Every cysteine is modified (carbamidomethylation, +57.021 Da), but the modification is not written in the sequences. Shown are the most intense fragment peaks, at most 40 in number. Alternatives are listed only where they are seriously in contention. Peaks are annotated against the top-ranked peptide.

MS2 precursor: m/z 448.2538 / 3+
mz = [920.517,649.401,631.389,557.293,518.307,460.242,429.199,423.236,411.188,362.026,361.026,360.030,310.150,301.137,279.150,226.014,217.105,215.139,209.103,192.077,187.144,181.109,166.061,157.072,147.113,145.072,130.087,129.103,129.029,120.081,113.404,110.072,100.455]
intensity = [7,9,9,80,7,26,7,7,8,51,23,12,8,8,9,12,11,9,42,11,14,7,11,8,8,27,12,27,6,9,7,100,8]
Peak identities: 147.113: y(1); 460.242: y(4); 557.293: y(5); 279.150: y(5)++; 920.517: y(8); 209.103: b(2); 310.150: b(3); 423.236: b(4); 649.401: b(6); 129.103: y(1)-H2O; 130.087: y(1)-NH3; 518.307: b(5)-H2O; 631.389: b(6)-H2O; 181.109: a(2); 187.144: internal TL-CO; 215.139: internal TL; 411.188: internal PPSE; 110.072: imm. H
Proposed sequence: AHTLILHPPSEK
ID confidence: very high, 99%
Formula: C61H99N17O17 | Calculated mass: 1341.7405 Da | Stretches of unproven order: A1-H2, P9-E11

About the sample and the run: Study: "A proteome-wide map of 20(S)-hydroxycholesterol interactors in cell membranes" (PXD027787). Taxon: Mus musculus. The sample: strain: NIH3T3; material: cell lysate; extract: biotinylated 20(S)-hydroxycholesterol probe pulldown. Proteolysis was carried out with trypsin. Acquired with HCD fragmentation.